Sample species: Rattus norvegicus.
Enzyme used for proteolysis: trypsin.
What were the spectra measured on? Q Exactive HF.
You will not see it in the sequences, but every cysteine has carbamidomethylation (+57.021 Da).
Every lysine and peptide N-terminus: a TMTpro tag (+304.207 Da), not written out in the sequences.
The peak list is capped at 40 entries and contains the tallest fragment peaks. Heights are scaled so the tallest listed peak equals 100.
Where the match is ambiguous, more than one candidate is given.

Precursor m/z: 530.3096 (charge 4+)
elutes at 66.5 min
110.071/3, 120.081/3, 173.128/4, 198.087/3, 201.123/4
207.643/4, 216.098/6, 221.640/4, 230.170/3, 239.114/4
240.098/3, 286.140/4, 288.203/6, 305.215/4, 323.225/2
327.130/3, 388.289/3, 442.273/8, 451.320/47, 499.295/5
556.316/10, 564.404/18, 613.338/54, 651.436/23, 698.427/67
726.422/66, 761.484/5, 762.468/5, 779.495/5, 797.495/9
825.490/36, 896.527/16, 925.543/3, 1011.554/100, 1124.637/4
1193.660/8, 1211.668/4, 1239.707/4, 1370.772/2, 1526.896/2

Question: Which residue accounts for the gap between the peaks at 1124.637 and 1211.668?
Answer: The two peaks differ by 87.031; this matches serine (S), residue mass 87.032.

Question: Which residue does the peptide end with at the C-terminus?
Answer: It is lysine (K).

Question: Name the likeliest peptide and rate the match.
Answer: {"HGGGIVADLSQQSLK": "99%"}

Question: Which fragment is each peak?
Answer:
110.071	immonium H
173.128	LS-CO internal
198.087	SQ-H2O internal
201.123	LS internal
216.098	SQ internal
221.640	b1²⁺
286.140	VAD internal
305.215	whole tag
442.273	b1
451.320	y1
499.295	b2
556.316	b3
564.404	y2
613.338	b4
651.436	y3
698.427	a5
726.422	b5
761.484	y4-H2O
762.468	y4-NH3
779.495	y4
797.495	a6
825.490	b6
896.527	b7
1011.554	b8
1124.637	b9
1193.660	b10-H2O
1211.668	b10

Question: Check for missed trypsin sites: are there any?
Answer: It has none.

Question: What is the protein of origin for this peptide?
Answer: Protein phosphatase 1 regulatory subunit 7 (Ppp1r7, Q5HZV9), residues 35 to 49 (shared; other genes: 1).

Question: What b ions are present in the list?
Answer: b1, b2, b3, b4, b5, b6, b7, b8, b9 and b10.

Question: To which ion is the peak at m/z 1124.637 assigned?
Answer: m/z 1124.637 is labelled b9, which refers to the first 9 residues (HGGGIVADL), charge 1+.